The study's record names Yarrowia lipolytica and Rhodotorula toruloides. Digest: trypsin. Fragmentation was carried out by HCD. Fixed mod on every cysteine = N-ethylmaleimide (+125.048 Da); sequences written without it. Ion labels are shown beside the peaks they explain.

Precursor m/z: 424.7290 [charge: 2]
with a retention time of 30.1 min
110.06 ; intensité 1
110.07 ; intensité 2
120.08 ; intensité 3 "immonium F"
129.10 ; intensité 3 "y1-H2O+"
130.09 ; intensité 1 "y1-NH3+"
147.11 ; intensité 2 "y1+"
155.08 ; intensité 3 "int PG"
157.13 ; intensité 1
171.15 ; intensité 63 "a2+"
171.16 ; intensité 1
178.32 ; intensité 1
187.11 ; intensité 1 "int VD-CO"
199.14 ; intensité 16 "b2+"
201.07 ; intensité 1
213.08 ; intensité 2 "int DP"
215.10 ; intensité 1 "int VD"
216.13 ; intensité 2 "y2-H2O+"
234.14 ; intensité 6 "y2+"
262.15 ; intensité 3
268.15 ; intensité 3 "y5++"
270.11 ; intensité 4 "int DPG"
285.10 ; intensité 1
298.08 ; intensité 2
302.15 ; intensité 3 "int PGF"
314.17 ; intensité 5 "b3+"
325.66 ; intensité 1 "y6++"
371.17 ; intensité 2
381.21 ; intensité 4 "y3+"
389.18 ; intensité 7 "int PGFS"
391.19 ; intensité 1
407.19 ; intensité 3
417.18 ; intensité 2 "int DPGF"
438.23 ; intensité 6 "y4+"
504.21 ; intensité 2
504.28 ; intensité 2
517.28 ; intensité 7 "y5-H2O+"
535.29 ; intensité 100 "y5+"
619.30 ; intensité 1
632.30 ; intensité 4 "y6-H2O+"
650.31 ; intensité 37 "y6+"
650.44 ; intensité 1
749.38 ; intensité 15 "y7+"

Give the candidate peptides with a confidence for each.
1. VVDPGFSK (near certain, 99%)

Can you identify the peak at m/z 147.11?
m/z: 147.11 | Ion: y1+ | Description: the last residue (K), charge 1+

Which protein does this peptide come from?
RNA helicase (AAT19DRAFT_12967, A0A2T0AD62, Rhodotorula toruloides), residues 384 to 391 (not unique: other genes encoding it, 3).